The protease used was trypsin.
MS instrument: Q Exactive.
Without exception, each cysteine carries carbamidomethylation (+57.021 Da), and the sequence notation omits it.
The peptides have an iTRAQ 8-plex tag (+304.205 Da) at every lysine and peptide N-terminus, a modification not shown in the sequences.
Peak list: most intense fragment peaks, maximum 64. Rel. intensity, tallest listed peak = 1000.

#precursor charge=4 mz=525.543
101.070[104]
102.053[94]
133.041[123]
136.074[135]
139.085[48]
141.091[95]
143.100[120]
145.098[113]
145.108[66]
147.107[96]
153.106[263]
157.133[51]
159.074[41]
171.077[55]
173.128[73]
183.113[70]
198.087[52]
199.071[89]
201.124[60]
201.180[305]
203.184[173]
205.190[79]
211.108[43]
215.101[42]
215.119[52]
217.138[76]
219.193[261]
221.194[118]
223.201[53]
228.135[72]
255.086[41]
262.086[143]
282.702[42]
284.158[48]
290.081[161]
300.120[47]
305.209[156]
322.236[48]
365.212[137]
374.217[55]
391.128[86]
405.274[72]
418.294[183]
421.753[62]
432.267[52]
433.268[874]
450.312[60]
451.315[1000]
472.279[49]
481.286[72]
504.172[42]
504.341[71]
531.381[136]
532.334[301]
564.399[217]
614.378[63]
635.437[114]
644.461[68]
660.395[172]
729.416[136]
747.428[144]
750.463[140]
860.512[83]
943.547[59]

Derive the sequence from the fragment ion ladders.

For precursor m/z 525.543 and charge 4+: neutral mass 2098.143 Da.

y ladder as read from the C-terminus, with water plus a proton (19.018) as the base:
y1 451.315: +432.297 = K(+304.21)
y2 564.399: +113.084 = L/I
y3 635.437: +71.038 = A
y4 750.463: +115.026 = D
Taking the last y ion from MH+ leaves 1348.69 = a gap (residues unknown)

b series, N-terminal residue first, counted from a proton (1.007):
b1 433.268: +432.261 = Q with the terminal +304.21
b2 532.334: +99.066 = V
b3 660.395: +128.061 = Q
b4 747.428: +87.033 = S
b5 860.512: +113.084 = L/I

Joining the ladders at b 860.512 and y 750.463: 489.18 = a gap (residues unknown)

From these steps alone: QVQSL[gap 489.18]DALK. Read L as L or I.

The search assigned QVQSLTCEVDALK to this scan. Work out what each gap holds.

TC(+57.02)EV accounts for the 489.18 gap (calc. 489.189).
The peptide's calculated mass is 2098.155 Da.

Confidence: confident
Peak identities: 451.315 is y1 | 433.268 is b1 | 532.334 is b2 | 564.399 is y2 | 660.395 is b3 | 290.081 is int. CE | 305.209 is tag ion | 747.428 is b4 | 262.086 is int. TC | 750.463 is y4 | 729.416 is b4-H2O | 133.041 is C(cam) immonium | 635.437 is y3 | 101.070 is Q immonium | 102.053 is E immonium | 391.128 is int. TCE | 860.512 is b5 | 173.128 is int. SL-CO | 228.135 is int. VQ | 405.274 is a1 | 504.341 is a2 | 183.113 is int. SL-H2O | 201.124 is int. SL | 943.547 is b6-H2O | 282.702 is y2++ | 215.101 is int. VD | 504.172 is int. CEVD